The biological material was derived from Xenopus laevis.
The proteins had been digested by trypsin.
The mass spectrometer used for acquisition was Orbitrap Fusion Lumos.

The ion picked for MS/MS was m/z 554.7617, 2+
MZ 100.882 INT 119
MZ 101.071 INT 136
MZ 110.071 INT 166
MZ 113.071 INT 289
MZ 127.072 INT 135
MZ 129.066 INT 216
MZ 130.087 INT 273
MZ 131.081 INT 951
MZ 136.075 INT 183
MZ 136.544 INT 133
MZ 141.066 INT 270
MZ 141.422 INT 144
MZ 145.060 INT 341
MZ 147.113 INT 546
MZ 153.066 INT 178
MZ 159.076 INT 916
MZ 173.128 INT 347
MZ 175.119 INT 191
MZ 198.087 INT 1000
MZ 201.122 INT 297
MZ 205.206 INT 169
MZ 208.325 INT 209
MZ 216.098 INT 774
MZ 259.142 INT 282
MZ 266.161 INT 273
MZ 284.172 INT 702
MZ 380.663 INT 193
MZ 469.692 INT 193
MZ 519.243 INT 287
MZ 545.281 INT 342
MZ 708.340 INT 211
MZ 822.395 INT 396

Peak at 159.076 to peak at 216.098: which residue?
Subtraction gives 57.022, which matches the residue mass of glycine (G) (57.021).

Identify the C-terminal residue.
It is lysine (K).

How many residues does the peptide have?
Number of residues: 10.

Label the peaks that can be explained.
198.087: b3-H2O, 131.081: a2, 159.076: b2, 216.098: b3, 284.172: y2, 147.113: y1, 822.395: y6, 545.281: y4, 145.060: internal SG, 519.243: y9^2, 266.161: y2-H2O, 130.087: y1-NH3, 141.066: b2-H2O, 129.066: internal GA, 708.340: y5, 136.075: immonium Y, 110.071: immonium H, 101.071: internal GA-CO

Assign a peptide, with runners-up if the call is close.
ASGANYNFHK
How sure: almost certain